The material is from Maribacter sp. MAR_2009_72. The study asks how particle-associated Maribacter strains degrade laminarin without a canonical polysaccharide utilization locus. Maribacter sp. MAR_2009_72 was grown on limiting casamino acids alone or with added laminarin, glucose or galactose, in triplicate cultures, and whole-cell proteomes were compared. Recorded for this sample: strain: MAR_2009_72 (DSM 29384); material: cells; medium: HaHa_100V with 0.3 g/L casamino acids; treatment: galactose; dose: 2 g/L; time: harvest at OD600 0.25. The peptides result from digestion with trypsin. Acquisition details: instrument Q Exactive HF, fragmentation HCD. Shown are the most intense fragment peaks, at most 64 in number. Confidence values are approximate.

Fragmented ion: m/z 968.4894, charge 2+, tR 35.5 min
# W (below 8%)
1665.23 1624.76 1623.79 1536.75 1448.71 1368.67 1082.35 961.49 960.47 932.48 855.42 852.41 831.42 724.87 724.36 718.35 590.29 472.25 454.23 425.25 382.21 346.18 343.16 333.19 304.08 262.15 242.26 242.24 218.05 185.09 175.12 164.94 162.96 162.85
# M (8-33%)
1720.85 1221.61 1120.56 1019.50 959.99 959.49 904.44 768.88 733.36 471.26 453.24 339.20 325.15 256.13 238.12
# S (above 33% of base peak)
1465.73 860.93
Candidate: KSPSAPFTTSTLQQEASR (firm, 99%)
Molecular formula: C82H134N24O30
Share of listed intensity explained: 84%
Backbone bonds with an ion: 16 of 17
Neutral mass: 1934.964 Da
Order taken from the database: Q14-E15
Peaks accounted for: 175.12 y1, 185.09 int. SP, 238.12 int. PSA-H2O, 256.13 int. PSA, 262.15 y2, 333.19 y3, 343.16 int. SPSA, 346.18 int. PFT, 382.21 b4-H2O, 453.24 b5-H2O, 454.23 b5-NH3, 471.26 b5, 590.29 y5, 718.35 y6, 724.36 y13-H2O^2, 733.36 y13^2, 768.88 y14^2, 831.42 y7, 852.41 y16-NH3^2, 860.93 y16^2, 904.44 y17^2, 932.48 y8, 959.49 p-H2O^2, 959.99 p-NH3^2, 1019.50 y9, 1120.56 y10, 1221.61 y11, 1368.67 y12, 1448.71 y13-NH3, 1465.73 y13, 1536.75 y14, 1623.79 y15, 1720.85 y16